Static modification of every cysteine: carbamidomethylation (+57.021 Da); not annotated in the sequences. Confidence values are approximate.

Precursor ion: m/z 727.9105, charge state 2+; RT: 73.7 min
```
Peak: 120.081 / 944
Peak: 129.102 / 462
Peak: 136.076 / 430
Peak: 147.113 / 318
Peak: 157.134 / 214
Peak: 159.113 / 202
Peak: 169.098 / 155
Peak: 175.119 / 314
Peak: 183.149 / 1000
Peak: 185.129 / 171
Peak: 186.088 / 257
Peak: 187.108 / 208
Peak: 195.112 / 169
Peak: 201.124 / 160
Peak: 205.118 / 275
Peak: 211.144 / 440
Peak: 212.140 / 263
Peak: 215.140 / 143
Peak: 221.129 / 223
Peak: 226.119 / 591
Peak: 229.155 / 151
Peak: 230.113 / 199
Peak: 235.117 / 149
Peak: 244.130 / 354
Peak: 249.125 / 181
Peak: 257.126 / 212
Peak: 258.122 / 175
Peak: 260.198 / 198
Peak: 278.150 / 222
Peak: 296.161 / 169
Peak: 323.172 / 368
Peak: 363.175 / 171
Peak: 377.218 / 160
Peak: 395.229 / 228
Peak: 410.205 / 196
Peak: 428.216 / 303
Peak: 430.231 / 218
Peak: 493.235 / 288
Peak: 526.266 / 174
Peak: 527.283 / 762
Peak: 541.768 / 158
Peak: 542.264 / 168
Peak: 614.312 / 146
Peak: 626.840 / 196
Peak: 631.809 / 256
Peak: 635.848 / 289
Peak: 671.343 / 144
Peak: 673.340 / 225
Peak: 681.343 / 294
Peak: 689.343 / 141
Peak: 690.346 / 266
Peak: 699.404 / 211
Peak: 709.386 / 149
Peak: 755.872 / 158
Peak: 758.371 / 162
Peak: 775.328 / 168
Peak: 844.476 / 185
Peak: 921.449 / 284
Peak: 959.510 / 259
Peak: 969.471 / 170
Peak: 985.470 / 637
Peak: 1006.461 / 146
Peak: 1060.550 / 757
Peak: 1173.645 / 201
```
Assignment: IAPLTDEDIQVLK
Estimated probability: 99%
Modified residues: none; Precursor error: +2.5 ppm; Cleavages seen: 7 of 12
Assigned peaks: y9 at 1060.550, y1-H2O at 129.102, y1 at 147.113, y11++ at 635.848, y8 at 959.510, a2 at 157.134, y10 at 1173.645, y2 at 260.198, y11-H2O++ at 626.840, y7 at 844.476, b2 at 185.129

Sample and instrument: This one is from Sporothrix sp. The digest was prepared with trypsin. MS instrument: Orbitrap Exploris 480 | fragmentation: HCD.